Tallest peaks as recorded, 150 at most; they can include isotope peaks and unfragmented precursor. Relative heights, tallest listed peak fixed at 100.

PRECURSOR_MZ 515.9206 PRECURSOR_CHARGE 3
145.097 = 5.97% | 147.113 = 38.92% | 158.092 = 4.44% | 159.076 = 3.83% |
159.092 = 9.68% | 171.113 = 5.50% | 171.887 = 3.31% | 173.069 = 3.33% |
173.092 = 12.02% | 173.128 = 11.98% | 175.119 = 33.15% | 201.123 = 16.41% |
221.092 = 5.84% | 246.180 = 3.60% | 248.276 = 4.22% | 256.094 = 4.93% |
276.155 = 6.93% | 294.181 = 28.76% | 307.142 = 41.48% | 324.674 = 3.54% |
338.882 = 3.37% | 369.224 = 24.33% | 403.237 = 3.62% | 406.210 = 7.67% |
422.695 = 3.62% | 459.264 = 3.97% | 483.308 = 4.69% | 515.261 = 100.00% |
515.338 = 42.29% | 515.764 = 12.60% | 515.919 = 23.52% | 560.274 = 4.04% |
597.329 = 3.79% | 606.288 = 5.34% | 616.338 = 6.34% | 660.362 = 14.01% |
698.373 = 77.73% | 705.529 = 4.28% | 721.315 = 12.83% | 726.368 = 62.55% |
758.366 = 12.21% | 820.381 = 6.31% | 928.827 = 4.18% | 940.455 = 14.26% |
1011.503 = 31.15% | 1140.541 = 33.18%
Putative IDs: {"FGDRIHVDAEVC[Carbamidomethyl]K": 0.99}
Mods: carbamidomethylation on C12 | Monoisotopic mass: 1544.7406 Da | Precursor error: -0.4 ppm | Explained intensity: 46% | Backbone bonds with an ion: 7 of 12 | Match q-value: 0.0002 | Source protein: DNA repair protein brc-2 (brc-2, G5EG86) | Order not fixed by the main ion series: F1-H6
Ions assigned:
| m/z | ion |
|---|---|
| 698.373 | a6 |
| 726.368 | b6 |
| 307.142 | y2 |
| 147.113 | y1 |
| 1140.541 | b10 |
| 1011.503 | b9 |
| 515.919 | precursor^3 |
| 940.455 | b8 |
| 721.315 | y6 |
| 406.210 | y3 |
| 820.381 | y7 |
| 606.288 | y5 |

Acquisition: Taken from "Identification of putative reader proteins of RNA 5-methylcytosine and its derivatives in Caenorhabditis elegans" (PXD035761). The sample under study is from Caenorhabditis elegans. Conditions of this sample: material: whole worm lysate, RNA bait pulldown; time: gravid adult; medium: NGM plates with E. coli HB101. Cleavage enzyme: trypsin. The instrument was Q Exactive. Fragments with a clear isotope pattern were recalculated as singly charged ions.